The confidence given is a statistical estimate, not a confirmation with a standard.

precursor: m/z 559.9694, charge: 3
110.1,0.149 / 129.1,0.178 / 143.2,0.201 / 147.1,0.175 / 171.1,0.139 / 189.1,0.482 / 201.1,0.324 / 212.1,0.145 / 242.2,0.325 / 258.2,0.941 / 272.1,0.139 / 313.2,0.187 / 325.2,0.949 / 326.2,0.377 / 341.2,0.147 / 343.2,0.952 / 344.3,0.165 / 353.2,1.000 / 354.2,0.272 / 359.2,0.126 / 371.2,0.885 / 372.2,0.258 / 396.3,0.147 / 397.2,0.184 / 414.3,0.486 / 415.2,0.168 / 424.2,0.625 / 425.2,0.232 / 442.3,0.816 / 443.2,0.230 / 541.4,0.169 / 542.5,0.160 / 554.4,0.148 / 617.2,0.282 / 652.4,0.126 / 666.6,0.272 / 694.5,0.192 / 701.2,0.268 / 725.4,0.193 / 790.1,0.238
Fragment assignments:
147.1 → y1
424.2 → y8 2+
725.4 → y13 2+
790.1 → y14 2+
694.5 → b6
666.6 → b12 2+
129.1 → y1-H2O
242.2 → y2-H2O
201.1 → a2
617.2 → b11 2+ or y6
110.1 → H immonium
Leading candidate: VEVRPLHDDGNVSLK, probability 0.99
Error: +1.1 ppm | Intensity explained: 22% | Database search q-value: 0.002 | Neutral mass: 1676.886 Da | Order not shown by the fragments: V3-L6, D8-V12, S13-L14

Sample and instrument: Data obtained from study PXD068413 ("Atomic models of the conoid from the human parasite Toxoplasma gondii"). The sample derives from Toxoplasma gondii. Proteins were digested with trypsin. What were the spectra measured on? Orbitrap Eclipse. Expect fragment mass errors of up to 0.5 m/z.